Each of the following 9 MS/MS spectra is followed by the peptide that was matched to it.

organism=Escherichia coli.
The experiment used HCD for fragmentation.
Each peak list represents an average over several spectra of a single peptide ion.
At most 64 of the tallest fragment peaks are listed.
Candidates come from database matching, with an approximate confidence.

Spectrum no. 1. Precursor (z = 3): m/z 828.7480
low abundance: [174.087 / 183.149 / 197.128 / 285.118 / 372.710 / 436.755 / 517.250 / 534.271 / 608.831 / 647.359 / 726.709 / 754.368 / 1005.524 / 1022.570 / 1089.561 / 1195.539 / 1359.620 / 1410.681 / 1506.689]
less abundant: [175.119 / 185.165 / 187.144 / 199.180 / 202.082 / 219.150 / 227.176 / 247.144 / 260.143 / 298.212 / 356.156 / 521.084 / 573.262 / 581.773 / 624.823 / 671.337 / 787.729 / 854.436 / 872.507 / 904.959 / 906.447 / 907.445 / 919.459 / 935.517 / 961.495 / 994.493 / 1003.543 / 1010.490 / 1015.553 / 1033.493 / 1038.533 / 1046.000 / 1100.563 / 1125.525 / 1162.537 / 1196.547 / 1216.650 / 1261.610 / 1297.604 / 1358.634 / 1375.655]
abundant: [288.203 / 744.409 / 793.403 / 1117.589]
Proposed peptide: NSTA[+42.0470]M[+15.9949]LTTFNEVNMKPIMDLR
Probability correct: 99%
Peak assignments:
174.087 a2
175.119 y1
202.082 b2
260.143 int(MK)
285.118 b3-H2O
288.203 y2
372.710 y6++
436.755 y7++
517.250 y4-NH3
534.271 y4
608.831 y10++
647.359 y5
744.409 y6
854.436 y14++
872.507 y7
904.959 y15++
961.495 y16++
1003.543 y8
1100.563 y9-NH3
1117.589 y9
1216.650 y10

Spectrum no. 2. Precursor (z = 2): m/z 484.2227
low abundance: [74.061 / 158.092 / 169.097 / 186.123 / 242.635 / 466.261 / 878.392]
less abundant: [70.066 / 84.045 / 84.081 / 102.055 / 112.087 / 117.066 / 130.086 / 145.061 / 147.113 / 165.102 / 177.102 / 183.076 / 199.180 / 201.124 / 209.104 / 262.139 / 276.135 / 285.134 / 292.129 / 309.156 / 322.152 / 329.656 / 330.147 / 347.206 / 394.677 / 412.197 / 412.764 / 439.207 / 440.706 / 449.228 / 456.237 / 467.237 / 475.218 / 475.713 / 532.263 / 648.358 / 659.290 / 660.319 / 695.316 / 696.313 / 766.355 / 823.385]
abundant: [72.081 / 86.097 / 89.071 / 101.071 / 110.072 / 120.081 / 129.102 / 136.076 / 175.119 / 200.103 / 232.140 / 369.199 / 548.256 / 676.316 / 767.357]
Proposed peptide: SGFQY[+15.9949]HGR
Probability correct: 99%
Peak assignments:
84.045 Imm-Q-NH3
101.071 Imm-Q
110.072 Imm-H
112.087 Imm-R-NH3
117.066 a2
120.081 Imm-F
136.076 Imm-Y
145.061 b2
158.092 y1-NH3
175.119 y1
232.140 y2
276.135 int(FQ)
292.129 b3
330.147 y5-NH3++
369.199 y3
412.197 y6++
440.706 y7++
475.218 precursor-H2O++
475.713 precursor-NH3++
548.256 y4
659.290 y5-NH3
676.316 y5
823.385 y6

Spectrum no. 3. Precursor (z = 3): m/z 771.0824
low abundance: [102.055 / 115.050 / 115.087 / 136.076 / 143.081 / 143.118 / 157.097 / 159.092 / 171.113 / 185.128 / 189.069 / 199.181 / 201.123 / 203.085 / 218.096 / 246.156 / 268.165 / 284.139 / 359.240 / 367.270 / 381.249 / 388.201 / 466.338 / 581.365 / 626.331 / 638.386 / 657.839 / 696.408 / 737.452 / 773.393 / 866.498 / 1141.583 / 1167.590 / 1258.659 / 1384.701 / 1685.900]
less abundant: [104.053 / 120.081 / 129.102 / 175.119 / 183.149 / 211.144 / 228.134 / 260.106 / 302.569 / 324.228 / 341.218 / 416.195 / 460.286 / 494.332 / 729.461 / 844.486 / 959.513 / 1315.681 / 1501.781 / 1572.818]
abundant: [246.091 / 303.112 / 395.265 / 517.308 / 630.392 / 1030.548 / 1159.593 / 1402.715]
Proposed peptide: [+43.0058]-AMGLPLLAVSGVEADDVIGTLAR
Probability correct: 99%
Peak assignments:
102.055 Imm-E
104.053 Imm-M
115.050 b1
129.102 int(GV-CO)
143.118 int(GL-CO)
157.097 int(GV)
171.113 int(GL)
175.119 y1
183.149 int(LP-CO)
185.128 int(LA)
189.069 int(MG)
211.144 int(LP)
218.096 a2
246.091 b2
246.156 y2
268.165 int(GLP)
303.112 b3
324.228 int(LPL)
359.240 y3
381.249 int(GLPL)
388.201 a4
395.265 int(PLLA)
416.195 b4
460.286 y4
494.332 int(PLLAV)
517.308 y5
581.365 int(PLLAVS)
626.331 b6
630.392 y6
729.461 y7
844.486 y8
959.513 y9
1030.548 y10
1141.583 y11-H2O
1159.593 y11
1258.659 y12
1315.681 y13
1384.701 y14-H2O
1402.715 y14
1501.781 y15
1572.818 y16
1685.900 y17

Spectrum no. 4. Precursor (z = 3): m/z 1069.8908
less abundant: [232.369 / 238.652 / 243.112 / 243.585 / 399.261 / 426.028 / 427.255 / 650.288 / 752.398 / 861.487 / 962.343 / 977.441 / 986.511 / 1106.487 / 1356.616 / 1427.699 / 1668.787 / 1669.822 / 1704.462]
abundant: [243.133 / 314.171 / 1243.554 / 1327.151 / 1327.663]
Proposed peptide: IEALKPFGGIRIEDNVVIHENNVENMTR
Probability correct: 90%
Peak assignments:
243.133 b2
314.171 b3
399.261 a4
427.255 b4
650.288 y5
977.441 y8
1106.487 y9
1243.554 y10
1327.151 y23++
1327.663 y23++ 13C
1356.616 y11
1668.787 y14

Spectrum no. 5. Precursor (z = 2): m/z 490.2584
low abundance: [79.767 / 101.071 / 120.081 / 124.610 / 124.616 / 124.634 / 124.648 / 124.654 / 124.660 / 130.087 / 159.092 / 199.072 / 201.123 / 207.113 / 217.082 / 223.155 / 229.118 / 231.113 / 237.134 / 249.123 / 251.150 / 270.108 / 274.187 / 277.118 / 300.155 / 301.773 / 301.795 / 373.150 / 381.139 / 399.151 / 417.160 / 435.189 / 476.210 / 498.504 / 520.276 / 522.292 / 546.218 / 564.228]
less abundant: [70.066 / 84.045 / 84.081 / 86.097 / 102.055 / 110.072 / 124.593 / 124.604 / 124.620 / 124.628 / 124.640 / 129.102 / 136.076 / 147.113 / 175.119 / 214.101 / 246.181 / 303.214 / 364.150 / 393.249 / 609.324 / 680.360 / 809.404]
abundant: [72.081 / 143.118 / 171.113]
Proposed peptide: AVEASEFVK
Probability correct: 99%
Peak assignments:
72.081 Imm-V
84.045 Imm-E-H2O
84.081 Imm-K-NH3
102.055 Imm-E
120.081 Imm-F
129.102 y1-H2O
130.087 y1-NH3
143.118 a2
147.113 y1
171.113 b2
199.072 int(SE-H2O)
201.123 int(VE-CO)
217.082 int(SE)
229.118 int(VE)
246.181 y2
249.123 int(EF-CO)
277.118 int(EF)
300.155 b3
364.150 int(SEF)
393.249 y3
417.160 int(EASE)
435.189 int(ASEF)
522.292 y4
609.324 y5
680.360 y6
809.404 y7

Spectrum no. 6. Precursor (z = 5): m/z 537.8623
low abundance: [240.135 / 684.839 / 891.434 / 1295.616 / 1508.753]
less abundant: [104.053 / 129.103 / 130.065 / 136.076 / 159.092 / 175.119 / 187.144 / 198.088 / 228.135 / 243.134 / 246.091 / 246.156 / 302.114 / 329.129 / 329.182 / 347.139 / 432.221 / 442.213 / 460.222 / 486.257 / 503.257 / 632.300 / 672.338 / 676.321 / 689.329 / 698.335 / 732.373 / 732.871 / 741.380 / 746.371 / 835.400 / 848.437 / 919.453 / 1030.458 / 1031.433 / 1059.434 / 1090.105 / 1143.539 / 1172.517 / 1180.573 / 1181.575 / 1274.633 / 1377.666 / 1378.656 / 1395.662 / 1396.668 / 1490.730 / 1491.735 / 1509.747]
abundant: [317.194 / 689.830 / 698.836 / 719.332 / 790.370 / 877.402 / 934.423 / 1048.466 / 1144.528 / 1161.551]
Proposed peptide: IEKDWYTLM[+15.9949]NTIINGSASEADAAR
Probability correct: 99%
Peak assignments:
104.053 Imm-M
136.076 Imm-Y
159.092 Imm-W
175.119 y1
228.135 int(IN)
243.134 b2
246.156 y2
302.114 int(DW)
317.194 y3
329.182 int(NTI)
432.221 y4
486.257 b4
503.257 y5
632.300 y6
672.338 b5
719.332 y7
790.370 y8
835.400 b6
877.402 y9
934.423 y10
1030.458 y11-H2O
1031.433 y11-NH3
1048.466 y11
1143.539 y12-H2O
1144.528 y12-NH3
1161.551 y12
1274.633 y13

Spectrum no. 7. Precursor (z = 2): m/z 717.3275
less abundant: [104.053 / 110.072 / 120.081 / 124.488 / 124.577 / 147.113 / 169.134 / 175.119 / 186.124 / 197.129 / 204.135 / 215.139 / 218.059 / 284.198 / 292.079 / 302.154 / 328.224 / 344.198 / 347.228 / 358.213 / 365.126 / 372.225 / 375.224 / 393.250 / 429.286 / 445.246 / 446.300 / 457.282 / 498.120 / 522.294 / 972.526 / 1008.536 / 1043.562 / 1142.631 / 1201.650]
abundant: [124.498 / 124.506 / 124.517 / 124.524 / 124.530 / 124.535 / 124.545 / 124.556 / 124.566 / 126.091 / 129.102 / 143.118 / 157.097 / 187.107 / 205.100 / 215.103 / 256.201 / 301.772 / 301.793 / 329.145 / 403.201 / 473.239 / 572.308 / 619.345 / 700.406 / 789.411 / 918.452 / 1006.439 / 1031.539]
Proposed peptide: DVNVGNMHFSEGK
Probability correct: 90%
Peak assignments:
104.053 Imm-M
110.072 Imm-H
120.081 Imm-F
129.102 y1-H2O
147.113 y1
186.124 y2-H2O
187.107 a2
204.135 y2
215.103 b2
329.145 b3
1006.439 y9

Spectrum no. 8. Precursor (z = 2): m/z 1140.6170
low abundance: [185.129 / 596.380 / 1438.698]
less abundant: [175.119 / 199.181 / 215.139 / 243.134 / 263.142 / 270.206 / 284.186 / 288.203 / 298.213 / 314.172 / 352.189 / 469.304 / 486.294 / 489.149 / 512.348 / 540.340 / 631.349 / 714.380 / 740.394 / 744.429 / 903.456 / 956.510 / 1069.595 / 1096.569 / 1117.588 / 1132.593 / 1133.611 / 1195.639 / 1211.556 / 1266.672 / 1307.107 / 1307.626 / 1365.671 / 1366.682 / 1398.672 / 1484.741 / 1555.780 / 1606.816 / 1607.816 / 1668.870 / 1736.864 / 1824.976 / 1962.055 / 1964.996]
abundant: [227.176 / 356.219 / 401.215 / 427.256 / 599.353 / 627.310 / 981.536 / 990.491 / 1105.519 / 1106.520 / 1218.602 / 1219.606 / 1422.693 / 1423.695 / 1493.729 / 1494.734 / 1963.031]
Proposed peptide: LGLGVGVIASM[+15.9949]AVDPVADPDLVR
Probability correct: 90%
Peak assignments:
175.119 y1
596.380 b7
599.353 y5
714.380 y6
981.536 y9
1096.569 y10
1195.639 y11
1266.672 y12

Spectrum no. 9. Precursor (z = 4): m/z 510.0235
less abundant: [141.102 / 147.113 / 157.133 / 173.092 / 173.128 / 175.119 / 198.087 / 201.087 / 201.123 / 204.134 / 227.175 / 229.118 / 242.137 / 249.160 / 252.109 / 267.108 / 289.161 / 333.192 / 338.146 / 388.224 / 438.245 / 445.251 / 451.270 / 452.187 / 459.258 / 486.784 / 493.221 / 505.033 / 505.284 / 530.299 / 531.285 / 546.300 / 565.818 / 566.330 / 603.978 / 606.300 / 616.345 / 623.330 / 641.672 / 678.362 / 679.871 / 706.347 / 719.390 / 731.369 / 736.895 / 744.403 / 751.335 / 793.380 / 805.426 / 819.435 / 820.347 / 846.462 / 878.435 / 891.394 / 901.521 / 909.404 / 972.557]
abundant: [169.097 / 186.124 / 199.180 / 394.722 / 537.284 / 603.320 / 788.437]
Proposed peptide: LLAEHNLDASAIK[+58.0055]GTGVGGR
Probability correct: 90%
Peak assignments:
175.119 y1
199.180 a2
227.175 b2
289.161 y3
338.146 int(AEH)
445.251 y5
452.187 int(AEHN)
546.300 y6
603.320 y7
678.362 b6